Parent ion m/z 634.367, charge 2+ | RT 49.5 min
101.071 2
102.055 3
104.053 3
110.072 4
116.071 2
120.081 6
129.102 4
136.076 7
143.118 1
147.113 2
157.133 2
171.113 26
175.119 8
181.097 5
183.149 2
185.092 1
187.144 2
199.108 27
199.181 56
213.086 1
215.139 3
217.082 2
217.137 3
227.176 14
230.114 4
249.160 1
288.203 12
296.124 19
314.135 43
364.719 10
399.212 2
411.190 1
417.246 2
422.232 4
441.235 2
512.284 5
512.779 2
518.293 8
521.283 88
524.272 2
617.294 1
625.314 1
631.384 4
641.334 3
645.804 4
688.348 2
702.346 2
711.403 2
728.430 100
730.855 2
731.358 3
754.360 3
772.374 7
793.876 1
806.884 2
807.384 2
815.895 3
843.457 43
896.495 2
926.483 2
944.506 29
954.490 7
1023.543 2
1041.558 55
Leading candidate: LIPTDPITELR (prob. 99%)
Mods: none; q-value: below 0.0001; Source protein: Glycerol-3-phosphate acyltransferase (plsB, Q7MZB7); Position in protein: 24-34; Organism: Photorhabdus laumondii; Order not fixed by the main ion series: none
Fragment matches: Imm-E 102.055; PT-CO internal 171.113; y1 175.119; PT-H2O internal 181.097; DP-CO internal 185.092; IT-CO internal 187.144; PT internal 199.108; a2 199.181; DP internal 213.086; IT internal 215.139; TD internal 217.082; b2 227.176; y2 288.203; PTD-H2O internal 296.124; PTD internal 314.135; y6 2+ 364.719; PTDP internal 411.190; y3 417.246; y7 2+ 422.232; PITE internal 441.235; y4 518.293; y9 2+ 521.283; PTDPI internal 524.272; PTDPIT internal 625.314; y5 631.384; y6-NH3 711.403; y6 728.430; y7 843.457; y8 944.506; y9-H2O 1023.543; y9 1041.558

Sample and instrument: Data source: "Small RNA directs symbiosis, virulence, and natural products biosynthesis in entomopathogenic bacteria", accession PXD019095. The sample analysed here came from Photorhabdus laumondii. The study examines how the Hfq-dependent small RNA ArcZ controls specialized metabolite production in entomopathogenic bacteria by base-pairing with the mRNA of the repressor HexA. Label-free proteomics of bacterial cell pellets was used alongside transcriptomics to describe the regulon. Proteolytic enzyme: trypsin. Note that the instrument was Q Exactive.